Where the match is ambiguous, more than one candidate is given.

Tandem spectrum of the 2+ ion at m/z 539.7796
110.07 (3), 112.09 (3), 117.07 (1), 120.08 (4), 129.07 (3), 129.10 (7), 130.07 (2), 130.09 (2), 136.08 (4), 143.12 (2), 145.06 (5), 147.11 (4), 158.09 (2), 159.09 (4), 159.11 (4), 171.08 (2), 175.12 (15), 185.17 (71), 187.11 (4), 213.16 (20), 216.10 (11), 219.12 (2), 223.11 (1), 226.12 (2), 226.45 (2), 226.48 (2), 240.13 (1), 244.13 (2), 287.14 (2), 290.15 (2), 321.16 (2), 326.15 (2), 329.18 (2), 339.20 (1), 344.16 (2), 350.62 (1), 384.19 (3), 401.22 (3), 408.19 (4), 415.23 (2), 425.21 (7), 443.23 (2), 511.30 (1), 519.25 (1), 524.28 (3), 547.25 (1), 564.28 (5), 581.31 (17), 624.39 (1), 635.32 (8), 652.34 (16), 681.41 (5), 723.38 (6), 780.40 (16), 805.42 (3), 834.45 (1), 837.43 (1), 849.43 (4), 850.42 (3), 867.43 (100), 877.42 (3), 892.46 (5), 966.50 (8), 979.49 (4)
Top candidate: VSSGLAYPER (prob. 90%)
Modified residues: none
Chemical formula: C47H75N13O16
Calculated monoisotopic mass: 1077.5455 Da
Precursor error: -0.8 ppm
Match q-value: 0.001
Residues the ladder does not order: G4-L5, P8-E9
Identified fragments: y1 (175.12); y3 (401.22); y4 (564.28); y5 (635.32); y7 (805.42); y8 (892.46); y9 (979.49); b2 (187.11); y1-NH3 (158.09); y2-NH3 (287.14); y3-NH3 (384.19); y4-NH3 (547.25); a2 (159.11); imm. R-NH3 (112.09); imm. Y (136.08)
Probable second peptide in the scan: LVSGAAGVSYR (2+), giving b2 (213.16); y3 (425.21); y4 (524.28); y5 (581.31); y6 (652.34); y7 (723.38); y8 (780.40); y9 (867.43); y10 (966.50)

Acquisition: The peptides come from proteins digested with trypsin. Fragment ions were generated by HCD.